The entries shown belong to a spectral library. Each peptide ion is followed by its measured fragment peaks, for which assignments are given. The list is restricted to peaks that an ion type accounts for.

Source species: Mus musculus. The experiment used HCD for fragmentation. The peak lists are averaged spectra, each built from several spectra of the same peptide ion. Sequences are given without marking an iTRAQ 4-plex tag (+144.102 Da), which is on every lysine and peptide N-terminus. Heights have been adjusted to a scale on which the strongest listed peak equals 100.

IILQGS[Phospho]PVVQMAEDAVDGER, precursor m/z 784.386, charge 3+
<peaks>
101.0714|23.0 (Imm-Q)
102.0555|15.9 (Imm-E)
104.0532|14.0 (Imm-M)
145.1092|30.3 (tag ion)
169.1338|25.7 (PV-CO internal)
171.1129|10.1 (AV internal)
175.1192|37.2 (y1)
197.1287|11.6 (PV internal)
228.1344|36.6 (VQ internal)
258.1939|18.7 (b1)
361.1833|100.0 (y3)
371.2778|30.7 (b2)
476.2101|29.4 (y4)
484.3625|41.3 (b3)
575.2803|21.7 (y5)
601.7607|18.0 (y11-H2O++)
612.4208|58.3 (b4)
646.3177|56.1 (y6)
647.3119|13.8 (y6 M+1)
669.4431|10.5 (b5)
738.4685|72.8 (b6-H3PO4)
761.3430|51.0 (y7)
835.5214|12.5 (b7-H3PO4)
890.3865|49.5 (y8)
934.5873|39.7 (b8-H3PO4)
961.4240|80.2 (y9)
1032.5688|21.2 (b8)
1033.6584|15.5 (b9-H3PO4)
1092.4684|56.2 (y10)
1131.6339|11.1 (b9)
1203.4994|23.1 (y11-NH3)
1220.5220|30.2 (y11)
1319.5850|12.7 (y12)
</peaks>
Assignment confidence: secure